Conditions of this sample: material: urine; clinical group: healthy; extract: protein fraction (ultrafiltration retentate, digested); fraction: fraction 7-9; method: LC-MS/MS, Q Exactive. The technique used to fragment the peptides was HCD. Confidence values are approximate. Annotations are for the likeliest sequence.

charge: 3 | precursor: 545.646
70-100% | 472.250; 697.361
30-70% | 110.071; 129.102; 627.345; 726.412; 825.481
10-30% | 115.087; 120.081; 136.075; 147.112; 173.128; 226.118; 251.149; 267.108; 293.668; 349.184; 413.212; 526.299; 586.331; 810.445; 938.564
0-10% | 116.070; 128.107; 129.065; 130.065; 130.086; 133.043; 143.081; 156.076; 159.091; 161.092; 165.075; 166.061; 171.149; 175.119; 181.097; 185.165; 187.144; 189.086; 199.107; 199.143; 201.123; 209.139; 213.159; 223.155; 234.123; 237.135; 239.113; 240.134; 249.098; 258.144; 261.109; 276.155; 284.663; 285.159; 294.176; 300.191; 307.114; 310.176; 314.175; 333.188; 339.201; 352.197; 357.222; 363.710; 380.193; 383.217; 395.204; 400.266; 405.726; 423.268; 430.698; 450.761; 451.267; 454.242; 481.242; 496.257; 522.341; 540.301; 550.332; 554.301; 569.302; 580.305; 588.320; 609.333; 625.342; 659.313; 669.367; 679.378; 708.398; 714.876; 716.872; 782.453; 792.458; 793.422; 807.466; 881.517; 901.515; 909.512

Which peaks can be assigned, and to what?
mz,ion
110.071,H immonium
120.081,b2-NH3++
129.102,y1-H2O
130.086,y1-NH3
147.112,y1
171.149,internal VV-CO
173.128,internal VT-CO
185.165,internal LV-CO
199.143,internal VV
201.123,internal VT
213.159,internal LV
223.155,internal LH-CO
226.118,internal PQ
239.113,internal HE-CO
249.098,internal HE-H2O
251.149,internal LH
258.144,y2-H2O
267.108,internal HE
276.155,y2
300.191,internal VVT
314.175,y5++
339.201,internal PQL
349.184,b6++
352.197,internal TLH
357.222,b3
363.710,y6++
380.193,internal LHE
395.204,y3-H2O
405.726,b7++
413.212,y3
451.267,internal VTLH
454.242,b4-H2O
472.250,b4
481.242,internal TLHE
526.299,y4
569.302,b5
609.333,y5-H2O
627.345,y5
669.367,a6
697.361,b6
708.398,y6-H2O
726.412,y6
782.453,a7
793.422,b7-NH3
807.466,y7-H2O
810.445,b7
825.481,y7
881.517,a8
909.512,b8
938.564,y8

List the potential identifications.
1) RVTDPQLVVTLHEK, confident, 99%

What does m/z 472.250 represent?
m/z 472.250 represents b4, namely the first 4 residues (RVTD), charge 1+.